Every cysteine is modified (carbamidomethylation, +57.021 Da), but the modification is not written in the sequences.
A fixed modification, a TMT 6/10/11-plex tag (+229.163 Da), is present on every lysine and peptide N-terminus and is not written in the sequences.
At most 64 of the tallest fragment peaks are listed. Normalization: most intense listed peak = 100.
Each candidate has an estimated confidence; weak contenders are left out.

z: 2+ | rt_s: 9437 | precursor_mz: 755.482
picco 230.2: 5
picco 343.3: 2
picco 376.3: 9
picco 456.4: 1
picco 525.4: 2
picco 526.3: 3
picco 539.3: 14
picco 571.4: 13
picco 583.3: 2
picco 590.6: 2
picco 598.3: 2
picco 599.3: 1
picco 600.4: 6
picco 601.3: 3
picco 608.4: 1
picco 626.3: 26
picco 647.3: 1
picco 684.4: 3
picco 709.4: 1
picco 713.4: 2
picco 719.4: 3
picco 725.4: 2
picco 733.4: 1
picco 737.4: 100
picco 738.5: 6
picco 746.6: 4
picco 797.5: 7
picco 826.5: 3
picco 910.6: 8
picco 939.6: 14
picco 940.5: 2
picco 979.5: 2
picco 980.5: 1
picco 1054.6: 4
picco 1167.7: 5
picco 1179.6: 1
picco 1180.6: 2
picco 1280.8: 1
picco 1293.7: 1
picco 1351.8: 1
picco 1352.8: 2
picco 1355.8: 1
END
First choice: ILDLLIPLTNR [almost certain, 99%]
Molecular formula: C67[13C]4H125N16[15N]O18
Calculated monoisotopic mass: 1508.9493 Da
Cleavages seen: 6 of 10
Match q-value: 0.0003
Protein match: Ankyrin repeat and SOCS box protein 3 (ASB3, Q9Y575)
Position in protein: 262-272
Taxon: Homo sapiens
Identified fragments: y5 at 600.4, y6 at 713.4, y7 at 826.5, y8 at 939.6, y9 at 1054.6, y10 at 1167.7, b1 at 343.3, b2 at 456.4, b3 at 571.4, b4 at 684.4, b5 at 797.5, b6 at 910.6, y5-NH3 at 583.3, precursor-H2O++ at 746.6, y5 iso1 at 601.3, y8 iso1 at 940.5

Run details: The sample was obtained from Homo sapiens. Proteins were subjected to digestion with trypsin. The instrument was Orbitrap Fusion Lumos, and the fragmentation method was CID. Low-resolution MS/MS; allow 0.5 m/z on fragment masses.